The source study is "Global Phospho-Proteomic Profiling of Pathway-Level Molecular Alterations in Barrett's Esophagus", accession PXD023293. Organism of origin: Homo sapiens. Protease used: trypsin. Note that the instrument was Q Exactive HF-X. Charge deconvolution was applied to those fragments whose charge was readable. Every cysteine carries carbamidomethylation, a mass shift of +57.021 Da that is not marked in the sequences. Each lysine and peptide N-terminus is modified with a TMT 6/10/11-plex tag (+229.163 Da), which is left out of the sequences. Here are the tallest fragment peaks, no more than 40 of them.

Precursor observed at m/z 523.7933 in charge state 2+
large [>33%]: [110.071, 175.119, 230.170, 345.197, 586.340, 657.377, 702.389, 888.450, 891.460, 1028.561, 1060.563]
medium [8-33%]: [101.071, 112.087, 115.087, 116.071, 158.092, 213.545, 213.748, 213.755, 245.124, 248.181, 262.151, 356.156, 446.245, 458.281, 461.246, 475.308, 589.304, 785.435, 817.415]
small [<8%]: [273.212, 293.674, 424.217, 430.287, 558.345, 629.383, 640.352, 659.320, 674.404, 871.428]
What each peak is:
175.119 y1 +R
262.151 y2 +S
461.246 y4 +AQ
589.304 y5 +Q
702.389 y6 +L
345.197 b1 +D
458.281 b2 +L
586.340 b3 +Q
657.377 b4 +A
785.435 b5 +Q
158.092 y1-NH3
245.124 y2-NH3
640.352 b4-NH3
430.287 a2
558.345 a3
629.383 a4
101.071 immonium Q
112.087 immonium R-NH3
230.170 tag ion
Rank 1: DLQAQSR
P(correct): 99%
Runners-up: n/a
Mods: only the fixed ones; Elemental formula: C40[13C]4H76N13[15N]O15; Error: +0.1 ppm; Share of listed intensity explained: 54%; Backbone bonds with an ion: 6 of 6; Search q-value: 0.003; Source protein: Plexin-B1 (PLXNB1, O43157); Position in protein: 236-242